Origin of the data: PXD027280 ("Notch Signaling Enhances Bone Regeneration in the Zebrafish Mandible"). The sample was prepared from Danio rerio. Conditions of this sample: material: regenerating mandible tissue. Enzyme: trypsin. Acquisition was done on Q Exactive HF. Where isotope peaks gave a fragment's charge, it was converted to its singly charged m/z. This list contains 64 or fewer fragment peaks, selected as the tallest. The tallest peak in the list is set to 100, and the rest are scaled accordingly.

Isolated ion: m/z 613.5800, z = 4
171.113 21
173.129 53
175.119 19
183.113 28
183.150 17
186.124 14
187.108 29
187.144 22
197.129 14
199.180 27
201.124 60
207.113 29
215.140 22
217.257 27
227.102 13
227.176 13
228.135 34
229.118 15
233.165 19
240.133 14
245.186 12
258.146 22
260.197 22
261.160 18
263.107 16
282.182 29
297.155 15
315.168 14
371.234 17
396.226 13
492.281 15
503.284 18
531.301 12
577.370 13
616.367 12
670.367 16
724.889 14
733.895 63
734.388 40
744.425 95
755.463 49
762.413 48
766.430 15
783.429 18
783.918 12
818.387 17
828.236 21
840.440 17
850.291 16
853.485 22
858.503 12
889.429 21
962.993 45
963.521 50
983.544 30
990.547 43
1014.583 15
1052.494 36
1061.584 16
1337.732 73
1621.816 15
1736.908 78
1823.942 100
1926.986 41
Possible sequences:
* ISVAGVTSGNVEYLAHAIHQVTK[+57.0215] 35%
* ISVAGVTSGNVEYLAHAIH[+57.0215]QVTK 30%
Peak identities (top candidate): 1823.942 -> y16 | 1736.908 -> y15 | 1337.732 -> y11 | 733.895 -> y12^2 | 201.124 -> b2 | 173.129 -> a2 | 962.993 -> y17^2 | 990.547 -> y8 | 228.135 -> internal QV | 282.182 -> b3-H2O | 187.108 -> y1-NH3 | 183.113 -> b2-H2O | 853.485 -> y7 | 258.146 -> y4-NH3^2 | 171.113 -> internal VA | 783.429 -> y13^2 | 371.234 -> b4 | 840.440 -> y14^2 | 1061.584 -> y9 | 229.118 -> internal VE | 315.168 -> internal SVAG | 186.124 -> y1-H2O | 724.889 -> y12-H2O^2 | 531.301 -> y9^2